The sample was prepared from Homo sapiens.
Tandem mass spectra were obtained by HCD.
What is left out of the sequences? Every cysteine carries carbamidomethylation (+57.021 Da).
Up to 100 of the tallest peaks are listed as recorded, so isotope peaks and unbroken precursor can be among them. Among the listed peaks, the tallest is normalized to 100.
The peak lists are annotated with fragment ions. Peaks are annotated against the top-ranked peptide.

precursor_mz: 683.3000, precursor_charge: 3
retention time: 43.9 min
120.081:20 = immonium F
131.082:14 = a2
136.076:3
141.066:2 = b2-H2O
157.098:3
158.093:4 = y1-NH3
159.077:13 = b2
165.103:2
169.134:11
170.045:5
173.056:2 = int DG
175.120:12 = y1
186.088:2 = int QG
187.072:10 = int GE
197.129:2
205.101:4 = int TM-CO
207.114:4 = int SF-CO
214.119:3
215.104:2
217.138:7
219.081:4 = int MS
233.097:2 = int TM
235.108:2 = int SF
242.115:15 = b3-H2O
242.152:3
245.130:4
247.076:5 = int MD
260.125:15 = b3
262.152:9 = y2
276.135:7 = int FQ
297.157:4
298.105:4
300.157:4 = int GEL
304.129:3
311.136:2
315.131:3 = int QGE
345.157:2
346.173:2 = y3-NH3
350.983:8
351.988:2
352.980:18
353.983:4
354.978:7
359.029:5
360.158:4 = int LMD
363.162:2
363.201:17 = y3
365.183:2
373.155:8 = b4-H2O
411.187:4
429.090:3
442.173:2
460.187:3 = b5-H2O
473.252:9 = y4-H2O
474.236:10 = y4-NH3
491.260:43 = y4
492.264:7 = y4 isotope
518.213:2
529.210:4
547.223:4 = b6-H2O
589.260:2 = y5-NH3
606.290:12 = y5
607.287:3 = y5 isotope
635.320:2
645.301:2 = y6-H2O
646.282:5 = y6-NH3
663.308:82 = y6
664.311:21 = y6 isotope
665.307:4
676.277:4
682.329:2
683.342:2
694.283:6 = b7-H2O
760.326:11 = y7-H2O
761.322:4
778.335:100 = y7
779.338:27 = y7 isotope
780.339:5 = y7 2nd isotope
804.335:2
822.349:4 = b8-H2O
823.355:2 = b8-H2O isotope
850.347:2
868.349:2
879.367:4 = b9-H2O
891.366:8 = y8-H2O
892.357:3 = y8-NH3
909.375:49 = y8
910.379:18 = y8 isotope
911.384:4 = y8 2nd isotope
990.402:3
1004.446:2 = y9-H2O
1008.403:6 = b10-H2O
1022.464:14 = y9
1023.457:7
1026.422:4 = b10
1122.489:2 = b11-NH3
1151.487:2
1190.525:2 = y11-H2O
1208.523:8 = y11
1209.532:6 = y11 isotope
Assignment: SATMSSFQGELMDGDQTSR
Estimated confidence: very likely, 90%
Molecular formula: C81H130N24O34S2 | Mass error: +7.8 ppm | Share of listed intensity explained: 81% | Bond coverage: 12 of 18 | Neutral mass: 2046.878 Da | Order taken from the database: S1-A2, M4-Q8, G9-E10